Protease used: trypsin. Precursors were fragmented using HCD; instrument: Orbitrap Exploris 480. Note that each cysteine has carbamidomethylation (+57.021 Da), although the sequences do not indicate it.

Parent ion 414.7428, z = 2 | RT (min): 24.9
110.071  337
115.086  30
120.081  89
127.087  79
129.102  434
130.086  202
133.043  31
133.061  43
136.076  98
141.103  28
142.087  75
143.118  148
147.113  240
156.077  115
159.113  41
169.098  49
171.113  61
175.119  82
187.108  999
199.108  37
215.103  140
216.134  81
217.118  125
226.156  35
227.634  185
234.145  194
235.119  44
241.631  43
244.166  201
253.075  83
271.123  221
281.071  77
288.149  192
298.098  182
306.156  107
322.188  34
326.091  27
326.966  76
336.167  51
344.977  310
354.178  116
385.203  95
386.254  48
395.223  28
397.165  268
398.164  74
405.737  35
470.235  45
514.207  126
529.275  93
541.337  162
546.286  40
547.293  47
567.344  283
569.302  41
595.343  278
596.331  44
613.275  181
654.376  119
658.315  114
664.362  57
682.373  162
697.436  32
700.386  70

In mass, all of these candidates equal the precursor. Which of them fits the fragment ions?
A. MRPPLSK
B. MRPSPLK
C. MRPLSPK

MRPPLSK (A).

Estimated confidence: firm
Peak labels:
* 129.102 = y1-18
* 130.086 = y1-17
* 147.113 = y1
* 216.134 = y2-18
* 217.118 = y2-17
* 234.145 = y2
* 241.631 = b4^2
* 271.123 = b2-17
* 288.149 = b2
* 385.203 = b3
* 405.737 = precursor-18^2
* 541.337 = y5
* 567.344 = a5
* 595.343 = b5
* 654.376 = a6
* 664.362 = b6-18
* 682.373 = b6
* 697.436 = y6